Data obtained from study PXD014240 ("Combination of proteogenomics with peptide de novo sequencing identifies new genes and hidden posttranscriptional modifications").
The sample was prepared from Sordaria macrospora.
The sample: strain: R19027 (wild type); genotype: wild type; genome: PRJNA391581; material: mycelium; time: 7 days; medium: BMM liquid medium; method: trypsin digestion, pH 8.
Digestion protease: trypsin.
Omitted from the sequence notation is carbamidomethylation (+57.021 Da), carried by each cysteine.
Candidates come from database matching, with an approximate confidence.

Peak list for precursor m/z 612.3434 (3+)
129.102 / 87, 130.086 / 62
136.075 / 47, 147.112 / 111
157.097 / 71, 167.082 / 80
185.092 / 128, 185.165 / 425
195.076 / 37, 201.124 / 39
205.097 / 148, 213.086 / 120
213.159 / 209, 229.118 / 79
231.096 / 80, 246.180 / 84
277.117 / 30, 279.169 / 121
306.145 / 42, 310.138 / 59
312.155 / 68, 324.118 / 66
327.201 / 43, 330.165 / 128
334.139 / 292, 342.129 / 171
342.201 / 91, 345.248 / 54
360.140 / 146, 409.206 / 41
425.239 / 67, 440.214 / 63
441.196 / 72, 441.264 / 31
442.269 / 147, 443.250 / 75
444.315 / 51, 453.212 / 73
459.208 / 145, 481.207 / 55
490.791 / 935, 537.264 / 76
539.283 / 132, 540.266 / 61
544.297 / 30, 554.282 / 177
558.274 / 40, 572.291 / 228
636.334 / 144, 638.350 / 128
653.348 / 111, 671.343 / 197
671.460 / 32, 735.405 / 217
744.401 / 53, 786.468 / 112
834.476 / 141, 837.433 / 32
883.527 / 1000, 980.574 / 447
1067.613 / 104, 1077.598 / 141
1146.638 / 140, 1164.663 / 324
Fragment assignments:
m/z 129.102: y1-18
m/z 130.086: y1-17
m/z 147.112: y1
m/z 157.097: internal PS-28
m/z 167.082: internal PS-18
m/z 185.092: internal PS
m/z 185.165: a2
m/z 201.124: internal VE-28
m/z 213.086: internal PD
m/z 213.159: b2
m/z 229.118: internal VE
m/z 231.096: internal ET
m/z 246.180: y2
m/z 310.138: internal PPD
m/z 312.155: internal PDV
m/z 327.201: internal VQV
m/z 330.165: internal VET
m/z 342.129: internal ETE-18
m/z 342.201: b3
m/z 345.248: y3
m/z 360.140: internal ETE
m/z 409.206: internal PPDV
m/z 425.239: b4-18
m/z 440.214: internal PDVQ
m/z 442.269: y8^2
m/z 443.250: b4
m/z 444.315: y4
m/z 459.208: internal VETE
m/z 490.791: y9^2
m/z 537.264: internal PPDVQ
m/z 539.283: internal PDVQV
m/z 544.297: a5
m/z 554.282: b5-18
m/z 572.291: b5
m/z 636.334: internal PPDVQV
m/z 638.350: internal PDVQVV
m/z 653.348: b6-18
m/z 786.468: y7
m/z 837.433: b8-18
m/z 883.527: y8
m/z 980.574: y9
m/z 1067.613: y10
m/z 1146.638: y11-18
m/z 1164.663: y11
Plausible peptides: {"LVETEVPSPPDVQVVVK": "very strong, 99%"}
PTMs: none
Formula: C83H139N19O27
Calculated mass: 1834.0088 Da
Mass error: -0.2 ppm
Explained intensity: 79%
Cleavages seen: 13 of 16
From protein: Uncharacterized protein (SMACR_03280, A0A8S9A1M6)
Neutral mass: 1834.008 Da
Stretches of unproven order: L1-V2, D11-Q13